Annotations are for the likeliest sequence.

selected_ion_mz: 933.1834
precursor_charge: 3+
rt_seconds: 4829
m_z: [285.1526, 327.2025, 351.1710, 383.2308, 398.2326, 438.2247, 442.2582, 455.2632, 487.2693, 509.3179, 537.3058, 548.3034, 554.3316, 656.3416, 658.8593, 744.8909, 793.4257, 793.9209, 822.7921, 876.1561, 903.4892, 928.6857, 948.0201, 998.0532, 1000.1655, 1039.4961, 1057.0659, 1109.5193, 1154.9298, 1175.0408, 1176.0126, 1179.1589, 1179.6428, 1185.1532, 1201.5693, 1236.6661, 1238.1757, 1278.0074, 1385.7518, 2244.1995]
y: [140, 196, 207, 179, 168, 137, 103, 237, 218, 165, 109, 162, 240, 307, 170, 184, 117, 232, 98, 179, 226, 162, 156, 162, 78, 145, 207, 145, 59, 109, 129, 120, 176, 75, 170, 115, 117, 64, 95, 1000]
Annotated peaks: 903.4892 -> y8, 744.8909 -> y13^2, 793.4257 -> y14^2 +P, 2244.1995 -> y20, 1179.1589 -> y21^2 +L, 327.2025 -> b4, 554.3316 -> b6 +NL, 948.0201 -> b18^2, 537.3058 -> b6-NH3, 285.1526 -> internal VAN, 383.2308 -> internal TALP
Proposed sequence: GVVANLPYITALPHFTTVPYNPLTAK
P(correct): 0.60
Precursor neutral mass: 2796.528 Da

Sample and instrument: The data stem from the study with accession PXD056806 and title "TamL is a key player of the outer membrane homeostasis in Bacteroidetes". The sample was taken from Flavobacterium johnsoniae. Sample conditions: medium: CYE medium. Peptides were produced with trypsin as the protease. Spectra were acquired on timsTOF Pro.